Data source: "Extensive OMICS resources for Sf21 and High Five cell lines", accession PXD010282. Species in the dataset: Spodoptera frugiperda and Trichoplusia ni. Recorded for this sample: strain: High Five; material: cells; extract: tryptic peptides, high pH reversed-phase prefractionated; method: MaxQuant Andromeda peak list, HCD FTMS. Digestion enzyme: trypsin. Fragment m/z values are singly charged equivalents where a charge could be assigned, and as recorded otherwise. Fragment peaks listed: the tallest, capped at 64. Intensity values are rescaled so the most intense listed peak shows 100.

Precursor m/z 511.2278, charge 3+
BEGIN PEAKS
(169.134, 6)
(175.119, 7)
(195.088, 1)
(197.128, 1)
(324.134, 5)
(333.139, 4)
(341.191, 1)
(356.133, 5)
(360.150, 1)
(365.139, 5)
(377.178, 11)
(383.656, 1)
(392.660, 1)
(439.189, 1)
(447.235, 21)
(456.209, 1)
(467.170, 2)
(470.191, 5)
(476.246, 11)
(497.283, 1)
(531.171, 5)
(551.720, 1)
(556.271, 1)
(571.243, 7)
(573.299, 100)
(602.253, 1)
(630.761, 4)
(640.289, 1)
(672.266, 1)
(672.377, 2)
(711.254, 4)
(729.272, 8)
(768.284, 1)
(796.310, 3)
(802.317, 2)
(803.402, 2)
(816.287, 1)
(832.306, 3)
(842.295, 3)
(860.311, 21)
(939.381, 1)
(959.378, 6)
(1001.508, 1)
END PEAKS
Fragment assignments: y1 = 175.119, y3 = 377.178, y4 = 476.246, y5 = 573.299, y7 = 803.402, y9 = 1001.508, b4 = 531.171, b6 = 729.272, b6^2+ = 365.139, b7 = 860.311, b8 = 959.378, y3-NH3 = 360.150, y5-NH3 = 556.271, b4-CH4SO = 467.170, b6-H2O = 711.254, b6-H2O^2+ = 356.133, b7-CH4SO = 796.310, b7-H2O = 842.295, int VP-CO = 169.134, int VP = 197.128
Peptide: MM[+15.9949]DHPTMVPVSDR (confidence 50%); alternatively M[+15.9949]MDHPTMVPVSDR (confidence 45%)
Localization is not certain.
Protein match: RNA helicase (LOC113495046, A0A7E5VM76)
Organism: Trichoplusia ni